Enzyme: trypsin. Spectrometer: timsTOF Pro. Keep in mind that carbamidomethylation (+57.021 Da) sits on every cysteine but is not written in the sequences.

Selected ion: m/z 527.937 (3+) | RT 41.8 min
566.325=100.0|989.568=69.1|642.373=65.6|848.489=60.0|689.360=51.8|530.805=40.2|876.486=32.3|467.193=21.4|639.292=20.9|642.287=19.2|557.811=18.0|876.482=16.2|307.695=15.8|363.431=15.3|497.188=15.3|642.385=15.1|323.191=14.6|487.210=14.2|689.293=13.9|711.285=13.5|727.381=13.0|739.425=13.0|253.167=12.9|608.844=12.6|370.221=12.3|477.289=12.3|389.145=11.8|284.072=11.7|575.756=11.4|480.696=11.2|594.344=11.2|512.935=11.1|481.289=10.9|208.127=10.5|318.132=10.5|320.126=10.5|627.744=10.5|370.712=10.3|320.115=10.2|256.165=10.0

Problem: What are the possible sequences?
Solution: IRAPGFPHLAAMDW
Estimated confidence: 99%

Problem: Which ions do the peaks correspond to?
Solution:
ion	m/z
b11++	566.325
b9	989.568
b6	642.373
a8	848.489
b13++	689.360
b10++	530.805
b11-NH3++	557.811
b8	876.482
b7	739.425
b2-NH3	253.167
b7++	370.221
b5-H2O	477.289
y2	320.126
int LAA	256.165

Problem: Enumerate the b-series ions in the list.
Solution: b6, b7, b8, b9, b10, b11 and b13.